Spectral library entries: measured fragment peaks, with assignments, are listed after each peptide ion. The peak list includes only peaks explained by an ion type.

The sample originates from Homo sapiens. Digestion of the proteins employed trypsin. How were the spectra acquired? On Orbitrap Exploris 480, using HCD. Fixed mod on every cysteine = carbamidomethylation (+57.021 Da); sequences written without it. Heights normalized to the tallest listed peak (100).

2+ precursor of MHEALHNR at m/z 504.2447
110.071 (52)[immonium H] 175.119 (7)[y1] 241.112 (15)[a2] 267.108 (6)[internal HE] 269.106 (60)[b2] 289.162 (13)[y2] 398.149 (23)[b3] 426.223 (12)[y3] 438.725 (62)[y7++] 469.186 (7)[b4]
495.734 (8)[precursor-NH3++] 610.342 (41)[y5] 739.382 (100)[y6] 876.439 (13)[y7]
Reliability: secure, 99%